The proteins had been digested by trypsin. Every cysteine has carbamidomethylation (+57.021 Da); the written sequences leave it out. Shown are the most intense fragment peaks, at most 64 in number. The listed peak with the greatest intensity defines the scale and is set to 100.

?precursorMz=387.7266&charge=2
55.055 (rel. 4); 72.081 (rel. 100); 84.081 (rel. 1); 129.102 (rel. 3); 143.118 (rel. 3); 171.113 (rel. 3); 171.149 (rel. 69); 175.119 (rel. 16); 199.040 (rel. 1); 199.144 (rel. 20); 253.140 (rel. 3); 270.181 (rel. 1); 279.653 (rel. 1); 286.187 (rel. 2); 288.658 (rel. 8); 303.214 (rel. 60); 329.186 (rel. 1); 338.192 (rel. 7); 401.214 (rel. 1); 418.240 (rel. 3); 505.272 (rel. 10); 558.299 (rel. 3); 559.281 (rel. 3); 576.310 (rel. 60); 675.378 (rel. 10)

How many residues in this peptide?
Number of residues: 7.

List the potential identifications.
- VVASDKR (confidence 99%)

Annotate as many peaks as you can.
imm. V (72.081), imm. K-NH3 (84.081), int. VA-CO (143.118), int. VA (171.113), a2 (171.149), y1 (175.119), b2 (199.144), y4++ (253.140), b3 (270.181), y5-H2O++ (279.653), y2-NH3 (286.187), y5++ (288.658), y2 (303.214), y6-H2O++ (329.186), y6++ (338.192), y3-NH3 (401.214), y3 (418.240), y4 (505.272), y5-H2O (558.299), y5-NH3 (559.281), y5 (576.310), y6 (675.378)

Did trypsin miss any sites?
1, after K6.

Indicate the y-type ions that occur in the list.
y1, y2, y3, y4, y5 and y6.

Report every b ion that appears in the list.
b2 and b3.